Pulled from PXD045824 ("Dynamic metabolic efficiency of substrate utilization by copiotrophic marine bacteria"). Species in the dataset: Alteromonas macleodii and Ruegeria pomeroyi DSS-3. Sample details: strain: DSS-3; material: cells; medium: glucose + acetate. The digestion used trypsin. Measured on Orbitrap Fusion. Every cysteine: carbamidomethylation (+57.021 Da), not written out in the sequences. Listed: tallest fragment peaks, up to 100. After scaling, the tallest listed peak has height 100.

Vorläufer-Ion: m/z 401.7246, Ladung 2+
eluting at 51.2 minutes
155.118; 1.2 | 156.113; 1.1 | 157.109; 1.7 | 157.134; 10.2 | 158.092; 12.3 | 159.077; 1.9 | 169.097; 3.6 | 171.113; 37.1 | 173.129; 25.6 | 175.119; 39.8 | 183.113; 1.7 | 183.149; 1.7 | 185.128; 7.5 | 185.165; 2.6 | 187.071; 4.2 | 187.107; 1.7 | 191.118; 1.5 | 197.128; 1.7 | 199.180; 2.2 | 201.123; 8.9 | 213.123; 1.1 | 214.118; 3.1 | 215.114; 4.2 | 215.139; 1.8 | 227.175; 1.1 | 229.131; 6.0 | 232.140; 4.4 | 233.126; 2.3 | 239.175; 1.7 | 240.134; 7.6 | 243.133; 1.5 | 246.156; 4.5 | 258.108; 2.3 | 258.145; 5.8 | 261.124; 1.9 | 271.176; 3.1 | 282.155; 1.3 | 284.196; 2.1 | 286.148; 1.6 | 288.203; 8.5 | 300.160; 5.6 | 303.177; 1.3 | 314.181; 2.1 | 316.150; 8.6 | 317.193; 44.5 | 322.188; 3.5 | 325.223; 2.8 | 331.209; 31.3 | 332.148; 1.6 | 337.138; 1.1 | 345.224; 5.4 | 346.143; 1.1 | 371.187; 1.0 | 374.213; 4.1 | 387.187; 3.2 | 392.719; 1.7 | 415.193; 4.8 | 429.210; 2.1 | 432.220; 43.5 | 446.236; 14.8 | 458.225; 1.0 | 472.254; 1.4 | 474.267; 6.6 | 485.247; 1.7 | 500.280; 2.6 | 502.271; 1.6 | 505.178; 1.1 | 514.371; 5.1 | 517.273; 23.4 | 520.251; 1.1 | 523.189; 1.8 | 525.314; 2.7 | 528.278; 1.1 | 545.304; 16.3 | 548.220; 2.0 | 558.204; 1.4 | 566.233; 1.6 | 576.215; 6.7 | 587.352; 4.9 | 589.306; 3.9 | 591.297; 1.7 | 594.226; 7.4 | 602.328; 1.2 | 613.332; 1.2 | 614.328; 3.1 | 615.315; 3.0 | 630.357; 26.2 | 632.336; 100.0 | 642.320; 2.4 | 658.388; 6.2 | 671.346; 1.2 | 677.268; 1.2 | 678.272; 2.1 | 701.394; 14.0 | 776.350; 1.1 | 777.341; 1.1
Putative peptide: GISLDAAR (prob. 99%)
Calculated monoisotopic mass: 801.4345 Da
Precursor error: +0.2 ppm
Intensity explained: 57%
Source protein: Oxidoreductase, short chain dehydrogenase/reductase family (SPO2692, Q5LQ04)
Protein positions: 203-210
Species: Ruegeria pomeroyi
Precursor neutral mass: 801.435 Da
Order not shown by the fragments: G1-I2
Interpreted peaks:
- 175.119: y1
- 246.156: y2
- 317.193: y3
- 432.220: y4
- 545.304: y5
- 632.336: y6
- 171.113: b2
- 258.145: b3
- 157.109: y1-H2O
- 158.092: y1-NH3
- 229.131: y2-NH3
- 415.193: y4-NH3
- 528.278: y5-NH3
- 614.328: y6-H2O
- 615.315: y6-NH3
- 240.134: b3-H2O
- 392.719: prec-H2O²⁺
- 159.077: int DA-CO
- 173.129: int IS-CO
- 183.113: int IS-H2O
- 187.071: int DA
- 201.123: int IS
- 258.108: int DAA
- 316.150: int SLD
- 387.187: int SLDA
Another precursor seems to contribute: VALADVGR, charge 2, m/z 400.73; its peaks: y2 232.140, b3 284.196, y3 331.209, y4 446.236, y5 517.273, y6 630.357, y7 701.394